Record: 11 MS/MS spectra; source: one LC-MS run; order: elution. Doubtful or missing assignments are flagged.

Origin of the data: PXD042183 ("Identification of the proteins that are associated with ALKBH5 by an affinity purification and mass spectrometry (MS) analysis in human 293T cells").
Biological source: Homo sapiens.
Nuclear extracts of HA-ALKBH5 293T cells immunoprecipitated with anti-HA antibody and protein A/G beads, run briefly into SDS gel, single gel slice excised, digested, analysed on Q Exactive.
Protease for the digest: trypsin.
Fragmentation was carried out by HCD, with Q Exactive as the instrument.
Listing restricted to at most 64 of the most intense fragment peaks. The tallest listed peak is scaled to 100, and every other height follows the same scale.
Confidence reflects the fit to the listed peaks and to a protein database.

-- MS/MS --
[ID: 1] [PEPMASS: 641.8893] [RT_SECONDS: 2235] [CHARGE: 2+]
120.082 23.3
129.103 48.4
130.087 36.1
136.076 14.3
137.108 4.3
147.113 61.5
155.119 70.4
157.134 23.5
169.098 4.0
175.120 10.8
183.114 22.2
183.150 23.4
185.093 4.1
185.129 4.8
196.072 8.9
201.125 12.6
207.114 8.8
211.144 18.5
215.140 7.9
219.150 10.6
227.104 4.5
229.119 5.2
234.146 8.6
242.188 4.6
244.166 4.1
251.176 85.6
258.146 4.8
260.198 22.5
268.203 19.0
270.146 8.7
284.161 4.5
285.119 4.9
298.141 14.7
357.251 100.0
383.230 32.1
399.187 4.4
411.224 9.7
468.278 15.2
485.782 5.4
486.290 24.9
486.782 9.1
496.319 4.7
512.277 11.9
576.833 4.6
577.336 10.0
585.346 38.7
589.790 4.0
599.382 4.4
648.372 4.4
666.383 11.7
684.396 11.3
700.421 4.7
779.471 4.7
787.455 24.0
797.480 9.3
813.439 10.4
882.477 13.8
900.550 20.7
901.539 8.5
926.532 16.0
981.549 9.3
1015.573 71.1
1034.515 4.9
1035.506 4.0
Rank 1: (+26.02)-IKDLSTIEPLK
Probability: 45%
Other possibilities: (+26.02)-LKDISTLEPLK [45%]
These differ only by I and L, which have the same mass.
Peaks accounted for for the first candidate: 147.113 (y1 +K), 260.198 (y2 +L), 357.251 (y3 +P), 486.290 (y4 +E), 599.382 (y5 +I), 700.421 (y6 +T), 787.455 (y7 +S), 900.550 (y8 +L), 1015.573 (y9 +D), 268.203 (b2 +(+26.02)-IK), 383.230 (b3 +D), 496.319 (b4 +L), 684.396 (b6 +ST), 797.480 (b7 +I), 129.103 (y1-H2O), 130.087 (y1-NH3), 242.188 (y2-H2O), 251.176 (b2-NH3), 666.383 (b6-H2O), 779.471 (b7-H2O), 183.114 (int(LS-H2O)), 183.150 (int(PL-CO)), 201.125 (int(LS)), 211.144 (int(PL)), 215.140 (int(TI)), 227.104 (int(EP)), 229.119 (int(DL))

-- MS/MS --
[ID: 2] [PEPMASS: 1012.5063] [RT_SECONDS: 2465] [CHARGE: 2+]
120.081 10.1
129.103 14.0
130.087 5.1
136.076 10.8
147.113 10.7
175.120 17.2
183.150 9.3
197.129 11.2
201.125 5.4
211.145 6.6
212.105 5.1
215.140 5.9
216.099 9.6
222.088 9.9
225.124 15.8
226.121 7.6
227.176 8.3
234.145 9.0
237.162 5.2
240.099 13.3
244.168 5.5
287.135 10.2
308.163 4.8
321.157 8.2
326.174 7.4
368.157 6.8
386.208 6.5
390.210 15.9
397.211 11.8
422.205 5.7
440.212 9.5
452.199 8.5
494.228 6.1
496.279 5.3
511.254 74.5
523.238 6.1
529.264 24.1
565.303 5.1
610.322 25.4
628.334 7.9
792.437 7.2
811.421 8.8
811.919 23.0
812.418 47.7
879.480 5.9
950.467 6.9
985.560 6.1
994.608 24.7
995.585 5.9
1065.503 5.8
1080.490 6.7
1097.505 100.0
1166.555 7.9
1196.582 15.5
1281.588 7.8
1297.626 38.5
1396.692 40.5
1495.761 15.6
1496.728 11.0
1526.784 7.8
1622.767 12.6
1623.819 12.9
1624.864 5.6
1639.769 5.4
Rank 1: (+42.01)-TVTNAVVTVPAYFNDSQR
Probability: 25%
Other possibilities: something unlisted [75%]
Peaks accounted for: 175.120 (y1 +R), 390.210 (y3 +SQ), 1097.505 (y9), 1196.582 (y10 +V), 1297.626 (y11 +T), 1396.692 (y12 +V), 1495.761 (y13 +V), 529.264 (b5), 628.334 (b6 +V), 1080.490 (y9-NH3), 225.124 (b2-H2O), 326.174 (b3-H2O), 440.212 (b4-H2O), 511.254 (b5-H2O), 610.322 (b6-H2O), 811.421 (b8-NH3), 215.140 (a2), 197.129 (int(VP)), 201.125 (int(VT)), 216.099 (int(TN)), 287.135 (int(TNA)), 386.208 (int(VTNA)), 120.081 (F immonium), 136.076 (Y immonium)

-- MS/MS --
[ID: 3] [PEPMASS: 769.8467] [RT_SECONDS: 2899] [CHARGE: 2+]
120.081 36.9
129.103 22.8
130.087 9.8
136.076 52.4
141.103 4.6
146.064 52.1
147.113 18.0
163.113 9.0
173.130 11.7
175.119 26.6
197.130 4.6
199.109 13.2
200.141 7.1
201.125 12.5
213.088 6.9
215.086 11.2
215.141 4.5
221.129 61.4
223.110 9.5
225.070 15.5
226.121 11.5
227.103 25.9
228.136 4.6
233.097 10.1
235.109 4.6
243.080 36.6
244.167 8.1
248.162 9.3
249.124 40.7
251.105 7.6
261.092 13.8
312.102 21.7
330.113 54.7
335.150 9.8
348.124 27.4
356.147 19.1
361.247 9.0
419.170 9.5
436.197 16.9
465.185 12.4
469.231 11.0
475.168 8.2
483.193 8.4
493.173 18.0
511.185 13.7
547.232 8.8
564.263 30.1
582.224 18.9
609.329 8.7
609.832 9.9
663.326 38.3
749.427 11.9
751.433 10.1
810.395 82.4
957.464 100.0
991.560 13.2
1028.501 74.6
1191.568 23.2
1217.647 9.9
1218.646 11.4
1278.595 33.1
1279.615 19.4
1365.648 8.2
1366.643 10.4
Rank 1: (+42.01)-MSSYAFFVQTC(+57.02)R
Probability: 90%
Peaks accounted for: 175.119 (y1 +R), 335.150 (y2 +C(+57.02)), 436.197 (y3 +T), 564.263 (y4 +Q), 663.326 (y5 +V), 810.395 (y6 +F), 957.464 (y7 +F), 1028.501 (y8 +A), 1191.568 (y9 +Y), 1278.595 (y10 +S), 261.092 (b2 +(+42.01)-MS), 348.124 (b3 +S), 511.185 (b4 +Y), 582.224 (b5 +A), 419.170 (y3-NH3), 547.232 (y4-NH3), 243.080 (b2-H2O), 330.113 (b3-H2O), 493.173 (b4-H2O), 146.064 (a1), 233.097 (a2), 483.193 (a4), 200.141 (int(VQ-CO)), 223.110 (int(SY-CO)), 228.136 (int(VQ)), 235.109 (int(YA)), 251.105 (int(SY)), 120.081 (F immonium), 136.076 (Y immonium)

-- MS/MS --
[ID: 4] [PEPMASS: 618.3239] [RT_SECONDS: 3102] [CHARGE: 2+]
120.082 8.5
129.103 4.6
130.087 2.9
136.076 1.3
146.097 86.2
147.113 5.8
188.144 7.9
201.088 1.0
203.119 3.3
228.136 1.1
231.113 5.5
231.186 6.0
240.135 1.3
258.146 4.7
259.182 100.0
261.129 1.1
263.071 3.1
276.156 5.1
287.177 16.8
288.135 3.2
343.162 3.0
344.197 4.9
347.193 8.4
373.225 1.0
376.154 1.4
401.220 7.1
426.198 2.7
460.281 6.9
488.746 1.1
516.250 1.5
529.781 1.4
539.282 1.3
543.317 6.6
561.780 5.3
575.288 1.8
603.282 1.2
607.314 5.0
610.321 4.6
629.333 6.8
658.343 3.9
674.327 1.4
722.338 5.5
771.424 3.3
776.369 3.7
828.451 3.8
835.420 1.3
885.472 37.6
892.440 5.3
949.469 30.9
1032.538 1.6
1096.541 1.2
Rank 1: (+26.02)-IFGGLDM(+15.99)LAEK
Probability: 90%
Peaks accounted for: 147.113 (y1 +K), 276.156 (y2 +E), 347.193 (y3 +A), 460.281 (y4 +L), 607.314 (y5 +M(+15.99)), 722.338 (y6 +D), 835.420 (y7 +L), 892.440 (y8 +G), 949.469 (y9 +G), 1096.541 (y10 +F), 287.177 (b2 +(+26.02)-IF), 344.197 (b3 +G), 401.220 (b4 +G), 629.333 (b6 +LD), 776.369 (b7 +M(+15.99)), 129.103 (y1-H2O), 130.087 (y1-NH3), 258.146 (y2-H2O), 543.317 (y5-CH4SO), 658.343 (y6-CH4SO), 771.424 (y7-CH4SO), 828.451 (y8-CH4SO), 885.472 (y9-CH4SO), 1032.538 (y10-CH4SO), 259.182 (a2), 373.225 (a4), 201.088 (int(AE)), 228.136 (int(GGL)), 261.129 (int(M(+15.99)L)), 263.071 (int(DM(+15.99))), 343.162 (int(GGLD)), 376.154 (int(LDM(+15.99))), 120.082 (F immonium)

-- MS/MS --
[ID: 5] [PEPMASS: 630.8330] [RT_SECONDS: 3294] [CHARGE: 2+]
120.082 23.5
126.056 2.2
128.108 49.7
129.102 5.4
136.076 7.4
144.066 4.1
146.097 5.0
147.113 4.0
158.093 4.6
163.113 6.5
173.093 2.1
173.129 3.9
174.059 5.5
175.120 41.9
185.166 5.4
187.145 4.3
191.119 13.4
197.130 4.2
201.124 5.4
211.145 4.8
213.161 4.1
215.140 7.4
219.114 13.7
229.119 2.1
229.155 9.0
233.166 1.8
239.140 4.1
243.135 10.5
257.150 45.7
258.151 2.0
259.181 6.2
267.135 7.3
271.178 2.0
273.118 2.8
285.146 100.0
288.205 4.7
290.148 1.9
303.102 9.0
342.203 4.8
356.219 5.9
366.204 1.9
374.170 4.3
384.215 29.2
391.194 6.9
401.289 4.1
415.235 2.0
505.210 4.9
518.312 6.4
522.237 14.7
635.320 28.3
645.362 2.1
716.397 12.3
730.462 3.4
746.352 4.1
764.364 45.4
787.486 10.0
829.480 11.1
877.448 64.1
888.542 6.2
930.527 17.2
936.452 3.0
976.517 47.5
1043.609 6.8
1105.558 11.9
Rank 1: (+42.01)-IEVIEIMTDR
Probability: 80%
Other possibilities: something unlisted [20%]
Peaks accounted for: 175.120 (y1 +R), 290.148 (y2 +D), 391.194 (y3 +T), 522.237 (y4 +M), 635.320 (y5 +I), 764.364 (y6 +E), 877.448 (y7 +I), 976.517 (y8 +V), 1105.558 (y9 +E), 285.146 (b2 +(+42.01)-IE), 384.215 (b3 +V), 158.093 (y1-NH3), 273.118 (y2-NH3), 374.170 (y3-NH3), 505.210 (y4-NH3), 746.352 (y6-H2O), 267.135 (b2-H2O), 366.204 (b3-H2O), 128.108 (a1), 257.150 (a2), 356.219 (a3), 185.166 (int(VI-CO)), 201.124 (int(EV-CO)), 213.161 (int(VI)), 215.140 (int(IE-CO)), 229.119 (int(EV)), 243.135 (int(IE)), 342.203 (int(EVI))

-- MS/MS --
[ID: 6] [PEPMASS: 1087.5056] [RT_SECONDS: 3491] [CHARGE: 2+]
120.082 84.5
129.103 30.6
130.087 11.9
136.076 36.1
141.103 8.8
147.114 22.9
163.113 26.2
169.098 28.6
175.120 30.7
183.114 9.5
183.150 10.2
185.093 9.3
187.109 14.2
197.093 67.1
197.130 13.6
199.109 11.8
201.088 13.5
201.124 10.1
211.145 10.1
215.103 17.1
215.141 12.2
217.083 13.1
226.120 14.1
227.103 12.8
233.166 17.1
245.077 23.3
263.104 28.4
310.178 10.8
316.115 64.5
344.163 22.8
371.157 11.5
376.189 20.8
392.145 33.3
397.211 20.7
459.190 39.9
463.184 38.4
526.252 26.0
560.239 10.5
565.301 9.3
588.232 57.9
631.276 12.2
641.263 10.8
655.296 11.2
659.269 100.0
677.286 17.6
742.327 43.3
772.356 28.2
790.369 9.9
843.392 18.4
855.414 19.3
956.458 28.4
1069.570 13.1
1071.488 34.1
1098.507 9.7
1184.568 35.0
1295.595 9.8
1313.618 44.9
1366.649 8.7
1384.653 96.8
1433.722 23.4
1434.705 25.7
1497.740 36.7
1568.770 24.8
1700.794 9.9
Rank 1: unknown

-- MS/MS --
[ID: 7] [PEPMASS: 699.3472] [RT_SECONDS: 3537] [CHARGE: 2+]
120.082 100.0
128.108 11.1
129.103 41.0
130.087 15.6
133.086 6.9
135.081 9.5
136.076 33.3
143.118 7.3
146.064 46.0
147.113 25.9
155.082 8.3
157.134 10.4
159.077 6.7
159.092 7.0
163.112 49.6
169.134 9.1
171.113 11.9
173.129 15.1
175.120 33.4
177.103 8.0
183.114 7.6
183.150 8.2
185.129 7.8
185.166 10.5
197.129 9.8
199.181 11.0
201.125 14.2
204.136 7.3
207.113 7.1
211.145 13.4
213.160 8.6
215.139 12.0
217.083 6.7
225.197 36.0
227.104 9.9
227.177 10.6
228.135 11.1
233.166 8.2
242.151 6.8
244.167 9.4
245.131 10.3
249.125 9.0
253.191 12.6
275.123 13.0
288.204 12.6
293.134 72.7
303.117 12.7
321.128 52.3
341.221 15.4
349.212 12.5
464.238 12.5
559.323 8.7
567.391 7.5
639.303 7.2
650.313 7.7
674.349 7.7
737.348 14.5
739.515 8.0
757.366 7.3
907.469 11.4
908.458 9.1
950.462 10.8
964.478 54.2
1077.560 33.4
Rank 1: (+26.02)-M(+15.99)FIGGLSWDTTK
Probability: 75%
Other possibilities: something unlisted [25%]
Peaks accounted for: 147.113 (y1 +K), 349.212 (y3 +TT), 464.238 (y4 +D), 650.313 (y5 +W), 737.348 (y6 +S), 964.478 (y9 +GGL), 1077.560 (y10 +I), 321.128 (b2 +(+26.02)-M(+15.99)F), 129.103 (y1-H2O), 130.087 (y1-NH3), 303.117 (b2-H2O), 146.064 (a1), 293.134 (a2), 143.118 (int(IG-CO)), 171.113 (int(IG)), 173.129 (int(LS-CO)), 183.114 (int(LS-H2O)), 201.125 (int(LS)), 217.083 (int(DT)), 228.135 (int(IGG)), 341.221 (int(IGGL)), 120.082 (F immonium), 159.092 (W immonium)

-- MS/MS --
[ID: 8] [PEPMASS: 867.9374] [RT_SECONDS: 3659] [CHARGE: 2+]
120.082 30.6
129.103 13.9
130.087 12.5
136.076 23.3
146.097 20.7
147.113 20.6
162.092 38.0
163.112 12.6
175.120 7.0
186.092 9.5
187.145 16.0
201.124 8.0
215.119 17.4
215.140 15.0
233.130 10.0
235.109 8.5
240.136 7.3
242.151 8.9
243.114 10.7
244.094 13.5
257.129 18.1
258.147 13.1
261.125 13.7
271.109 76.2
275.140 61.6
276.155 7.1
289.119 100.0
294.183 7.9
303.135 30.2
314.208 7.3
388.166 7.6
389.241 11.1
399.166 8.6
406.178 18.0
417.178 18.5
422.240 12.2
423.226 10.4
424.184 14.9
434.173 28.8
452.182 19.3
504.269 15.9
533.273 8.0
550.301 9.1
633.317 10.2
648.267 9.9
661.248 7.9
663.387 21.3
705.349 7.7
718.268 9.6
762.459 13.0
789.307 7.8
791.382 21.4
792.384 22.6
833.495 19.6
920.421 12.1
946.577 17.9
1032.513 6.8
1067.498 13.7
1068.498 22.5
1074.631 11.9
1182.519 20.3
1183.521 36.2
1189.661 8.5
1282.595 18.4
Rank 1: (+26.02)-EFNEDGALAVLQQFK
Probability: 90%
Peaks accounted for: 147.113 (y1 +K), 294.183 (y2 +F), 422.240 (y3 +Q), 550.301 (y4 +Q), 663.387 (y5 +L), 762.459 (y6 +V), 833.495 (y7 +A), 946.577 (y8 +L), 1074.631 (y10 +GA), 1189.661 (y11 +D), 303.135 (b2 +(+26.02)-EF), 417.178 (b3 +N), 661.248 (b5 +ED), 718.268 (b6 +G), 789.307 (b7 +A), 129.103 (y1-H2O), 130.087 (y1-NH3), 533.273 (y4-NH3), 399.166 (b3-H2O), 275.140 (a2), 242.151 (int(GAL)), 244.094 (int(DGA)), 120.082 (F immonium)

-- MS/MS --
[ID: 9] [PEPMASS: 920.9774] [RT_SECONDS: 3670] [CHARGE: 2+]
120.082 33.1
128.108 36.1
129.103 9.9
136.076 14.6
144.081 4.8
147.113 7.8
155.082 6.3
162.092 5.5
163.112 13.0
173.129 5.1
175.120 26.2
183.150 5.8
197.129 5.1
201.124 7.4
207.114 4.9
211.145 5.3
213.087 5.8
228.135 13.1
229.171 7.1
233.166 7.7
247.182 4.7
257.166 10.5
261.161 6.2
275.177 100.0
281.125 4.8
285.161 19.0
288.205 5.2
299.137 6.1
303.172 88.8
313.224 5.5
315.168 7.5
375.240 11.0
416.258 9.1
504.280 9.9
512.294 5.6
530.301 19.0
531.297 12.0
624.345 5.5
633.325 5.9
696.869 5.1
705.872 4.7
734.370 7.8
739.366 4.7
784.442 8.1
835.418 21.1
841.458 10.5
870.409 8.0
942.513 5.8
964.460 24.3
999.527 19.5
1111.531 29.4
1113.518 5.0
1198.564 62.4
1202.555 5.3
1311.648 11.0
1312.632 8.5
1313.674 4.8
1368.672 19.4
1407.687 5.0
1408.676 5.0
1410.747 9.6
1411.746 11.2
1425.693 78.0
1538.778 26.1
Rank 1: (+42.01)-LFIGGLSFETTEESLR
Probability: 80%
Other possibilities: something unlisted [20%]
Peaks accounted for: 175.120 (y1 +R), 288.205 (y2 +L), 375.240 (y3 +S), 504.280 (y4 +E), 633.325 (y5 +E), 734.370 (y6 +T), 835.418 (y7 +T), 964.460 (y8 +E), 1111.531 (y9 +F), 1198.564 (y10 +S), 1311.648 (y11 +L), 1368.672 (y12 +G), 1425.693 (y13 +G), 1538.778 (y14 +I), 303.172 (b2 +(+42.01)-LF), 416.258 (b3 +I), 530.301 (b5 +GG), 1407.687 (y13-H2O), 1408.676 (y13-NH3), 285.161 (b2-H2O), 512.294 (b5-H2O), 128.108 (a1), 275.177 (a2), 173.129 (int(LS-CO)), 201.124 (int(LS)), 228.135 (int(IGG)), 233.166 (int(FI-CO)), 261.161 (int(FI)), 315.168 (int(GGLS)), 120.082 (F immonium)

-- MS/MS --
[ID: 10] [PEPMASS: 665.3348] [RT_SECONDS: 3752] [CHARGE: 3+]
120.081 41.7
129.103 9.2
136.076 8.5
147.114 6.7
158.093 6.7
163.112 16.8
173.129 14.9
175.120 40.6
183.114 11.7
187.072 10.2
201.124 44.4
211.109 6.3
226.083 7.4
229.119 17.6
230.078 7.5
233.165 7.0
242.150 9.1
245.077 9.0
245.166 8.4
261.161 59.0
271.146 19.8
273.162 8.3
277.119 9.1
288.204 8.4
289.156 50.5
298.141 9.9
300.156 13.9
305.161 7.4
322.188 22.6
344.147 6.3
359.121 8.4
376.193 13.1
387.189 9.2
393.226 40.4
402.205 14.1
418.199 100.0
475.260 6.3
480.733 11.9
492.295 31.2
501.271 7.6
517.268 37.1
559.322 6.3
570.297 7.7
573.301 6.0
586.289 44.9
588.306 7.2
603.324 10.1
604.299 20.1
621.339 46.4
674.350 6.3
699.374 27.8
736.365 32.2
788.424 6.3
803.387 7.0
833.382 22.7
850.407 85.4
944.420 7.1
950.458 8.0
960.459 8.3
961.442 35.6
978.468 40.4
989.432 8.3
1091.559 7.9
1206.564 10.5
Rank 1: (+42.01)-VFEVSLADLQNDEVAFR
Probability: 90%
Peaks accounted for: 175.120 (y1 +R), 322.188 (y2 +F), 393.226 (y3 +A), 492.295 (y4 +V), 621.339 (y5 +E), 736.365 (y6 +D), 850.407 (y7 +N), 978.468 (y8 +Q), 1091.559 (y9 +L), 289.156 (b2 +(+42.01)-VF), 418.199 (b3 +E), 517.268 (b4 +V), 604.299 (b5 +S), 788.424 (b7 +LA), 158.093 (y1-NH3), 305.161 (y2-NH3), 603.324 (y5-H2O), 833.382 (y7-NH3), 960.459 (y8-H2O), 961.442 (y8-NH3), 480.733 (y8-H2O++), 271.146 (b2-H2O), 586.289 (b5-H2O), 699.374 (b6-H2O), 261.161 (a2), 173.129 (int(SL-CO)), 183.114 (int(SL-H2O)), 187.072 (int(AD)), 201.124 (int(SL)), 211.109 (int(EV-H2O)), 229.119 (int(EV)), 230.078 (int(ND)), 242.150 (int(LQ)), 245.077 (int(DE)), 277.119 (int(FE)), 300.156 (int(LAD)), 344.147 (int(DEV)), 359.121 (int(NDE)), 387.189 (int(SLAD)), 120.081 (F immonium)

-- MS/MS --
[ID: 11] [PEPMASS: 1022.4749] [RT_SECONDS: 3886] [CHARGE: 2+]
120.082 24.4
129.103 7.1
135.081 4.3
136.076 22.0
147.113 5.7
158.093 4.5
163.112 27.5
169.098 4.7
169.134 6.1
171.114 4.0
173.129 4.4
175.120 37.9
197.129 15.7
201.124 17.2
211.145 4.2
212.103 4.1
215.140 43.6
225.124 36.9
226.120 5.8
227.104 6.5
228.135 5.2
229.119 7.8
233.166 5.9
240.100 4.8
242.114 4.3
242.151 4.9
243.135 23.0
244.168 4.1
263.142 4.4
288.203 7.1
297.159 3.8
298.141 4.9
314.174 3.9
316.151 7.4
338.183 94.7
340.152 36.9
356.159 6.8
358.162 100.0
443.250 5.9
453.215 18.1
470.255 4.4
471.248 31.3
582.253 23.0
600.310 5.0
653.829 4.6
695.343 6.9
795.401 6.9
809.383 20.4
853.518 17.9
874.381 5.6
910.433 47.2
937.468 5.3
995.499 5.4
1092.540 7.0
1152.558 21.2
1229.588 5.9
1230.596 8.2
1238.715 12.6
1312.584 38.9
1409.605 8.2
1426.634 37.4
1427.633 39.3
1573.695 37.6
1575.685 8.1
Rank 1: (+42.01)-SLDLFNC(+57.02)EITNLEDYR
Probability: 85%
Other possibilities: something unlisted [15%]
Peaks accounted for: 175.120 (y1 +R), 338.183 (y2 +Y), 453.215 (y3 +D), 582.253 (y4 +E), 695.343 (y5 +L), 809.383 (y6 +N), 910.433 (y7 +T), 1152.558 (y9 +EI), 1312.584 (y10 +C(+57.02)), 1426.634 (y11 +N), 1573.695 (y12 +F), 243.135 (b2 +(+42.01)-SL), 358.162 (b3 +D), 471.248 (b4 +L), 158.093 (y1-NH3), 1409.605 (y11-NH3), 225.124 (b2-H2O), 340.152 (b3-H2O), 600.310 (b5-H2O), 874.381 (b7-H2O), 215.140 (a2), 443.250 (a4), 201.124 (int(LD-CO)), 228.135 (int(NL)), 229.119 (int(LD)), 120.082 (F immonium), 136.076 (Y immonium), 1427.633 (y11 isotope)